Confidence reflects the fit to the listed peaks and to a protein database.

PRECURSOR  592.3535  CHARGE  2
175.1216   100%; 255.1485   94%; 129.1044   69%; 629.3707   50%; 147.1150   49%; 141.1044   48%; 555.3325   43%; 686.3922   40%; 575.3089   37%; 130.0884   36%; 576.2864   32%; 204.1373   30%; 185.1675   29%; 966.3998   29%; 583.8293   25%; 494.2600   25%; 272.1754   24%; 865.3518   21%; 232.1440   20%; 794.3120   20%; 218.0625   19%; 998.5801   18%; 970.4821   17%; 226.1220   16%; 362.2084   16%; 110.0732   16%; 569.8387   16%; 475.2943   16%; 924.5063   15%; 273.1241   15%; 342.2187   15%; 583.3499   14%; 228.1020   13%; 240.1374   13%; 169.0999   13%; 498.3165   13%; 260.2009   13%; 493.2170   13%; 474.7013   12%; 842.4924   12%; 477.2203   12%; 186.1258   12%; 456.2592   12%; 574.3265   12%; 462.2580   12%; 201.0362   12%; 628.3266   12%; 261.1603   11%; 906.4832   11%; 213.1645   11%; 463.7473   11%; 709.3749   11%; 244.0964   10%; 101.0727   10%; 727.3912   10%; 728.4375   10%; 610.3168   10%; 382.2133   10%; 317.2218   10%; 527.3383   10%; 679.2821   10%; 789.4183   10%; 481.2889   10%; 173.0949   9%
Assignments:
| m/z | ion |
|---|---|
| 147.12 | y1 |
| 260.20 | y2 |
| 629.37 | y6 |
| 728.44 | y7 |
| 842.49 | y8 |
| 998.58 | y10 |
| 342.22 | b3 |
| 456.26 | b4 |
| 555.33 | b5 |
| 924.51 | b9 |
| 129.10 | y1-H2O |
| 130.09 | y1-NH3 |
| 226.12 | b2-NH3 |
| 527.34 | a5 |
| 583.35 | prec-H2O 2+ |
| 273.12 | int(NAS) |
| 382.21 | int(VPNA) |
Best candidate: K(cam)GVNVPNASIK, 0.40; alternatively (cam)-KGVNVPNASIK, 0.35
These differ only in where the modification sits.
Observed mass: 1182.692 Da

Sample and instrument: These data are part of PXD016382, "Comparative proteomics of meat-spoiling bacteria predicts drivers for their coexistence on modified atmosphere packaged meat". The sample: material: bacterial cells; medium: meat simulation medium; time: exponential growth phase. Proteins were cut into peptides with trypsin. Fragment spectra were generated by HCD and measured on Q Exactive HF-X.